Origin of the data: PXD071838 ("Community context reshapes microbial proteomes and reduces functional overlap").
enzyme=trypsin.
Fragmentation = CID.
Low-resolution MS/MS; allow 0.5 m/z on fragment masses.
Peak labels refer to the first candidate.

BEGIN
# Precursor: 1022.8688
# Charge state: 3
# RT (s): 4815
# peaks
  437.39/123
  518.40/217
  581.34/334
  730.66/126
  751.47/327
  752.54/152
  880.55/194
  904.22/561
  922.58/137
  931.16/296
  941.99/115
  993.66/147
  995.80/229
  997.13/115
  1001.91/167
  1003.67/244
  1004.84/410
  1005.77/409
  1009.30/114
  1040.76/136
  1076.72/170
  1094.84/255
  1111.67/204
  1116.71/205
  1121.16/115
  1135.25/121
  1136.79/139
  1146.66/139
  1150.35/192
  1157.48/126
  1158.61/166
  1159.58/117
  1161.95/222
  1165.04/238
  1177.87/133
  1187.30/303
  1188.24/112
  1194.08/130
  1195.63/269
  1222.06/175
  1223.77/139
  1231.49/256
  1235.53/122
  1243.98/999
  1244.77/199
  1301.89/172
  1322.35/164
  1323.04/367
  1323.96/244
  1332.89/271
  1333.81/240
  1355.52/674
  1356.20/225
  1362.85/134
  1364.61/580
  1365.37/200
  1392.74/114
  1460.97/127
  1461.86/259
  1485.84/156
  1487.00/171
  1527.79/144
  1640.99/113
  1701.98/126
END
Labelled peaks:
ion	m/z
y5	581.34
y7 +GI	751.47
y8 +E	880.55
y9 +I	993.66
y11 +SD	1195.63
y17++	922.58
y25++	1364.61
b4	437.39
b10	1076.72
b11 +F	1223.77
b12 +V	1323.04
b13 +Y	1485.84
b15 +SE	1701.98
b21++	1158.61
b22++ +G	1187.30
b23++ +I	1243.98
b27++	1460.97
y21-H2O++	1136.79
y25-H2O++	1355.52
y7 isotope	752.54
b12 isotope	1323.96
b13 isotope	1487.00
Proposed peptides: {"ILIPLINEGIFVYSEGISDIEGIDTAM(+15.99)K": "90%"}
PTMs: oxidation on M27 | Formula: C139H224N30O45S | Calculated monoisotopic mass: 3065.5883 Da | Precursor mass error: -1.2 ppm | Backbone bonds with an ion: 14 of 27 | Protein match: 3-hydroxybutyryl-CoA dehydrogenase (SAMN02745229_03521, A0A1M6DHA0) | Precursor neutral mass: 3065.585 Da